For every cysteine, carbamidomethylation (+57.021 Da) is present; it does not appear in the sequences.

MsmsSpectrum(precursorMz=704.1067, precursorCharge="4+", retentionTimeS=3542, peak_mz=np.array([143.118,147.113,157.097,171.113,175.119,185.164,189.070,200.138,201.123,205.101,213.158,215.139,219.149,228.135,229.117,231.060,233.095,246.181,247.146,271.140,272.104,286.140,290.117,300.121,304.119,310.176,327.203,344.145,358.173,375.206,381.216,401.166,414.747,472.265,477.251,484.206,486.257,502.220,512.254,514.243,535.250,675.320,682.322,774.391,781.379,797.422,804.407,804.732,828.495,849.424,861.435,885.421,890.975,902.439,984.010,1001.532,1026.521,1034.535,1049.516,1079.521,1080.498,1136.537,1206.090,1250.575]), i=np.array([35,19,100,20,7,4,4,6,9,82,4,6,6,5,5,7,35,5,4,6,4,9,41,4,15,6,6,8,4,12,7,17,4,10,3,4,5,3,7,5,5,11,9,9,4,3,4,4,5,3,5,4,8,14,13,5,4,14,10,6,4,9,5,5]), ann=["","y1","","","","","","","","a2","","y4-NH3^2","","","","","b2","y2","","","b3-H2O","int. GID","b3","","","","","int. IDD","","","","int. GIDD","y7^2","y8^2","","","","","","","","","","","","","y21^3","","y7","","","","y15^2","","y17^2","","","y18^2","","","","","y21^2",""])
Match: TMGIDDLTGEPLVQREDDRPETVVK
Certainty: probable, 90%
PTMs: none
Precursor mass error: +2.3 ppm
Bond coverage: 10 of 24
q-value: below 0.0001
Species: Bos taurus
Residues whose order the peaks leave open: T1-M2, D5-L7, G9-E10, P11-D17, R19-V23

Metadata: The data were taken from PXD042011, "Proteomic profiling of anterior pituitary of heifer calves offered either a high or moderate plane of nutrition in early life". The sample originates from Bos taurus. Frozen pituitary tissue was bead-homogenised and the protein extracted, then digested with the PreOmics iST kit. Label-free LC-MS/MS used an M-Class UPLC coupled to a Q Exactive HF-X in random order. Proteins were quantified with MaxQuant. The sample: material: anterior pituitary; time: 21 weeks of age. Proteins were cut into peptides with trypsin. The fragments were produced by HCD.